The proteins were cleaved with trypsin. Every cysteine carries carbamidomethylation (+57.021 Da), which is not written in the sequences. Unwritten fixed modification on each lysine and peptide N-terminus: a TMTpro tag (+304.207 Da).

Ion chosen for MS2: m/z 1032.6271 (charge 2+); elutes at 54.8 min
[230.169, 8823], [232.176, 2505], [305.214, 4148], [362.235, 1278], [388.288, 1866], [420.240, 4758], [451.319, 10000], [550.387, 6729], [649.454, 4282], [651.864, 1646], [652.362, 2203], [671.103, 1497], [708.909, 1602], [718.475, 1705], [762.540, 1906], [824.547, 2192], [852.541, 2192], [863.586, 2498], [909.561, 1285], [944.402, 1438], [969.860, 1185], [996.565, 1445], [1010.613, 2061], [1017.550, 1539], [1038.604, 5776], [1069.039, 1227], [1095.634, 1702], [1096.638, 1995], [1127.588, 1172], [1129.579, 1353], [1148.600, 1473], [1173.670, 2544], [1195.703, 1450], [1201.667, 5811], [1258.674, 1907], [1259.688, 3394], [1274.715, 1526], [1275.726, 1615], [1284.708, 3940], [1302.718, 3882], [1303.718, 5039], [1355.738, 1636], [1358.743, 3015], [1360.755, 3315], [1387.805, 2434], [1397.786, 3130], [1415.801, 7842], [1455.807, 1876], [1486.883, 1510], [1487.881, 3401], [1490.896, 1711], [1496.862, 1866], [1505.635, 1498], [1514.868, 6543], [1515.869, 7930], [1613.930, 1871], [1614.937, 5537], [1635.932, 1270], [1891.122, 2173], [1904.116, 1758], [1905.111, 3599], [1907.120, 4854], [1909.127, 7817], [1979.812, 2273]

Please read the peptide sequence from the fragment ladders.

The neutral mass calculated from the precursor m/z 1032.6271 and charge 2+ is 2063.240 Da.

y ions: C-terminus first, starting mass water plus a proton (19.018):
y1 451.319: +432.301 = K(+304.21)
y2 550.387: +99.068 = V
y3 649.454: +99.067 = V
y4 762.540: +113.086 = L/I
y5 863.586: +101.046 = T
What is left from the last y ion to MH+: 1200.66 = a gap of unknown composition

b ions read from the N-terminal end; the starting point is a proton (1.007):
b1 420.240: +419.233 = D with the terminal +304.21
b2 852.541: +432.301 = K(+304.21)
b3 909.561: +57.020 = G
b4 1038.604: +129.043 = E
b5 1201.667: +163.063 = Y
b6 1302.718: +101.051 = T
b7 1415.801: +113.083 = L/I
b8 1514.868: +99.067 = V
b9 1613.930: +99.062 = V
The gap from the last b ion to the whole peptide (MH+, less water) is 432.31, which corresponds to K(+304.21)

It matches DKGEYTLVVK, which is 2063.245 Da by calculation. The ladders do not distinguish L from I.

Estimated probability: 0.99
Ions assigned: {"305.214": "cleaved tag", "420.240": "b1", "451.319": "y1", "550.387": "y2", "649.454": "y3", "651.864": "b6(2+)", "652.362": "b6(2+) M+1", "762.540": "y4", "824.547": "a2", "852.541": "b2", "863.586": "y5", "909.561": "b3", "1010.613": "a4", "1038.604": "b4", "1173.670": "a5", "1201.667": "b5", "1274.715": "a6", "1275.726": "a6 M+1", "1284.708": "b6-H2O", "1302.718": "b6", "1303.718": "b6 M+1", "1387.805": "a7", "1397.786": "b7-H2O", "1415.801": "b7", "1496.862": "b8-H2O", "1514.868": "b8", "1515.869": "b8 M+1", "1613.930": "b9"}